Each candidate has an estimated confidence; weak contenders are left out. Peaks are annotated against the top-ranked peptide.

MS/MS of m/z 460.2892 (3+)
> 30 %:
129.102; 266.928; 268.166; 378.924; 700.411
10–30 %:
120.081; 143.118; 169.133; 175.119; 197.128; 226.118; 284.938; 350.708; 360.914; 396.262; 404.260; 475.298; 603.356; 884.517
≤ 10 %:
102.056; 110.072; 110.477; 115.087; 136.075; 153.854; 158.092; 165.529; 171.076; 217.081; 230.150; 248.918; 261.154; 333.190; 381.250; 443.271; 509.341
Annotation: 700.41 = y_6, 268.17 = internal PVA, 175.12 = y_1, 475.30 = y_4, 143.12 = a_2, 603.36 = y_5, 396.26 = b_4, 350.71 = y_6^2, 404.26 = y_3, 381.25 = internal PVAL, 158.09 = y_1-17
Top candidate: AVKPVALPQATKR
Certainty: 0.99
Formula: C62H111N19O16 | Calculated monoisotopic mass: 1377.8456 Da | Precursor mass error: +0.1 ppm | Matched intensity: 37% | Bonds covered: 6 of 12 | From protein: Cathepsin G (Ctsg, P17977) | Protein positions: 124-136 | Order not shown by the fragments: A1-P4, V5-L7, T11-K12

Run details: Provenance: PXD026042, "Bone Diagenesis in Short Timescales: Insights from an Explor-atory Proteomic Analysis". Material from Rattus rattus was analysed. Recorded for this sample: material: limb bone; extract: acid-insoluble guanidine hydrochloride extract. Digested with trypsin. Spectrometer: Q Exactive HF.